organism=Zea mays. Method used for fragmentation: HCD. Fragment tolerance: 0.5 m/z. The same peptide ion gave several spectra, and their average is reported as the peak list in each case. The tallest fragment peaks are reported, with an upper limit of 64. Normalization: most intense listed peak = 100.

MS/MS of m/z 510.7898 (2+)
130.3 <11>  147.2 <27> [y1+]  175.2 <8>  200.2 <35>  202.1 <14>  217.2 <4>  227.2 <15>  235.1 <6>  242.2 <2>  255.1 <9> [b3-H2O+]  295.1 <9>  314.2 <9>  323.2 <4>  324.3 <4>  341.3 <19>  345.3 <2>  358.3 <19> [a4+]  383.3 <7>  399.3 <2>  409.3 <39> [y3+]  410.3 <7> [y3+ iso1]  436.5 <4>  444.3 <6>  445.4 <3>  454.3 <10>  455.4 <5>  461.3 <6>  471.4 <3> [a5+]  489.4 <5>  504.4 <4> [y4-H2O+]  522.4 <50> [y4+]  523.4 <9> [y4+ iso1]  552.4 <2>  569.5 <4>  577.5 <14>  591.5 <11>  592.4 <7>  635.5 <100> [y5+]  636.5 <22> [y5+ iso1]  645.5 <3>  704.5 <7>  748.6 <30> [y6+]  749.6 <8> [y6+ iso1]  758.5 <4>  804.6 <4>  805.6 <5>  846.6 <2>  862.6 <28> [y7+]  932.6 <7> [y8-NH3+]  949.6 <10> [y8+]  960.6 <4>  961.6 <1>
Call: ASNILLDFK (confidence 99%)
Modified residues: none
Calculated monoisotopic mass: 1019.5651 Da
Backbone bonds with an ion: 7 of 8
Order not shown by the fragments: D7-F8